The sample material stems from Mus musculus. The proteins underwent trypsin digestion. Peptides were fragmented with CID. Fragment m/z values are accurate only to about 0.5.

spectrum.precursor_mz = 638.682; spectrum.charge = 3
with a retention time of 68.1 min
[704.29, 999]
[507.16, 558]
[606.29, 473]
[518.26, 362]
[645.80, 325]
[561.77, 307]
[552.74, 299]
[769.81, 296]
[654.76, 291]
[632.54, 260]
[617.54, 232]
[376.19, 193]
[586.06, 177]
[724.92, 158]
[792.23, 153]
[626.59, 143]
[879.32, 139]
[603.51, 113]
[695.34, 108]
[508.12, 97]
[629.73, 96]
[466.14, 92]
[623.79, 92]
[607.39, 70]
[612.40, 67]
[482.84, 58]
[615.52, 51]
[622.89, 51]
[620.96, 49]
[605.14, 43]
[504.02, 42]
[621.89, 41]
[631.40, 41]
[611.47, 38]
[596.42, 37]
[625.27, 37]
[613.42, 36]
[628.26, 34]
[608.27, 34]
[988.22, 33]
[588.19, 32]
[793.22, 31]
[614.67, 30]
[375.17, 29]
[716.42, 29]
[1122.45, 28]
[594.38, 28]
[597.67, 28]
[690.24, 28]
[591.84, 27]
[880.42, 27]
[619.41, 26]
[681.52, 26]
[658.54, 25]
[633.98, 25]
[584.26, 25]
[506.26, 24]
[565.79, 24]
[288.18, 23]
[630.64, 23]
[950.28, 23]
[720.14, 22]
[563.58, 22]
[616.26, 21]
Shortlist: {"[+229.1629]-VHPGETNASWVMK[+229.1629]": "confident, 99%"}
Molecular formula: C80[13C]8H138N20[15N]2O23S
Matched intensity: 72%
Bonds covered: 7 of 12
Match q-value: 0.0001
Source protein: Cytosolic carboxypeptidase 1 (Agtpbp1, Q641K1)
Species: Mus musculus
Order not fixed by the main ion series: V1-H2, P3-E5, T6-A8
Assigned peaks: 376.19 (y1) | 507.16 (y2) | 606.29 (y3) | 792.23 (y4) | 879.32 (y5) | 724.92 (y11++) | 466.14 (b2) | 375.17 (b5++) | 518.26 (b8++) | 1122.45 (b9) | 561.77 (b9++) | 654.76 (b10++) | 704.29 (b11++) | 769.81 (b12++) | 552.74 (b9-H2O++) | 645.80 (b10-H2O++) | 695.34 (b11-H2O++) | 632.54 (prec-H2O+++) | 508.12 (y2 isotope) | 607.39 (y3 isotope) | 880.42 (y5 isotope)